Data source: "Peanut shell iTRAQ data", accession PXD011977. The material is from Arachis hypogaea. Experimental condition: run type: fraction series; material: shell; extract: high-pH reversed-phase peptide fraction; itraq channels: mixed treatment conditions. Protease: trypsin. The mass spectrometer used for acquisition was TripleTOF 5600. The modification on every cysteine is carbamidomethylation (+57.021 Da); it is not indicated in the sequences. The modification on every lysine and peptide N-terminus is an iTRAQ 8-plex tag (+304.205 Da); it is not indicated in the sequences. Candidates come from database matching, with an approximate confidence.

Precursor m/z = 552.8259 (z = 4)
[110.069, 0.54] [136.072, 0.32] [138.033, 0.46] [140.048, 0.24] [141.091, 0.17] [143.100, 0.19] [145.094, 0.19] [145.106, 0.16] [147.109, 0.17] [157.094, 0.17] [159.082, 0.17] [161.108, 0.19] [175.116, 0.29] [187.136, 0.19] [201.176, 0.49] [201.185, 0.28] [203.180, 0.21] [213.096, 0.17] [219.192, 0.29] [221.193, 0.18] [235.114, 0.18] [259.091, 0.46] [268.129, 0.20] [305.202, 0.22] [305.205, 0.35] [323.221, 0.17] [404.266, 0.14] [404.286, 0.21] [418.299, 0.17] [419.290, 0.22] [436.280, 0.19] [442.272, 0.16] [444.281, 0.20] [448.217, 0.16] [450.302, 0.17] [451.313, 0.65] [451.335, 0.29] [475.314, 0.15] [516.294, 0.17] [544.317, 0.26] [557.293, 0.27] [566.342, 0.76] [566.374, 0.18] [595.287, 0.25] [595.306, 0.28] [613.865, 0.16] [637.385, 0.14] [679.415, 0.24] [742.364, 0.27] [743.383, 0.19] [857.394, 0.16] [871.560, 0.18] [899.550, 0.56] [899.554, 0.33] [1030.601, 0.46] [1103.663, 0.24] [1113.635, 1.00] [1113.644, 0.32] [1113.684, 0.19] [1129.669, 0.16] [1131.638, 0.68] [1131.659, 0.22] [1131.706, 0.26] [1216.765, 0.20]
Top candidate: RPVIEMTIPSTLDK
Match confidence: 90%
PTMs: only the fixed ones; Calculated mass: 2207.2809 Da; Bonds covered: 5 of 13; Neutral mass: 2207.274 Da; Residues the ladder does not order: R1-E5, I8-L12
Fragment matches: 451.313 [y1+], 566.342 [y2+], 613.865 [b8-H2O++], 871.560 [a5+], 899.554 [b5+], 1030.601 [b6+], 1113.635 [b7-H2O+], 1131.659 [b7+]